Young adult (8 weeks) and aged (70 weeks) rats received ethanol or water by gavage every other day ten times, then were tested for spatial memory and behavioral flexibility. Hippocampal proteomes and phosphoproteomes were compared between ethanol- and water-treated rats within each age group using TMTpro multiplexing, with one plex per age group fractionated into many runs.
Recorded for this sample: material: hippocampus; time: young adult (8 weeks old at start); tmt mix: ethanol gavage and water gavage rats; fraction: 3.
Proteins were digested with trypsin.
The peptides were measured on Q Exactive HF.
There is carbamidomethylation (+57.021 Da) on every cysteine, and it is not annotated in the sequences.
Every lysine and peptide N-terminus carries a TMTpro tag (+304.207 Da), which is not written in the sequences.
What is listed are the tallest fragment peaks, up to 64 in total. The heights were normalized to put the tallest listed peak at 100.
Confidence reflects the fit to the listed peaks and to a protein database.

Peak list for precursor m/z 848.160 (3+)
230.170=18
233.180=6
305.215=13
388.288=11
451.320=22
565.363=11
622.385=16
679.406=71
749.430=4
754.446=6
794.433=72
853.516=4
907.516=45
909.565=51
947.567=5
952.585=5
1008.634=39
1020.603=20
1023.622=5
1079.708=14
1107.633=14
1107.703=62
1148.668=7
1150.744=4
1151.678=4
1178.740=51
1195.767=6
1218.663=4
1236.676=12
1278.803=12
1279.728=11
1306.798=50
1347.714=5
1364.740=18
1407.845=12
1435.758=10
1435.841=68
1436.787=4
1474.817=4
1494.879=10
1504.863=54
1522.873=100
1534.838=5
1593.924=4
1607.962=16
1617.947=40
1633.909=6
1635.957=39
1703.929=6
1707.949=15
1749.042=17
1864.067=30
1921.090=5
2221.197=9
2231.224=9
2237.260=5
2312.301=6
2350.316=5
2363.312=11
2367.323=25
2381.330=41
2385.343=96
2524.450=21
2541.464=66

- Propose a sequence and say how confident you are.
  GKDVVAQESLLDGGNK
How sure: 99%
Alternative assignments: none

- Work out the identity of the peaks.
  305.215 -> whole tag, 451.320 -> y1, 565.363 -> y2, 622.385 -> y3, 679.406 -> y4, 794.433 -> y5, 907.516 -> y6, 909.565 -> b3, 1008.634 -> b4, 1020.603 -> y7, 1079.708 -> a5, 1107.633 -> y8, 1107.703 -> b5, 1150.744 -> a6, 1178.740 -> b6, 1218.663 -> y9-18, 1236.676 -> y9, 1278.803 -> a7, 1306.798 -> b7, 1347.714 -> y10-17, 1364.740 -> y10, 1407.845 -> a8, 1435.841 -> b8, 1494.879 -> a9, 1504.863 -> b9-18, 1522.873 -> b9, 1534.838 -> y12, 1607.962 -> a10, 1617.947 -> b10-18, 1633.909 -> y13, 1635.957 -> b10, 1749.042 -> b11, 1864.067 -> b12, 1921.090 -> b13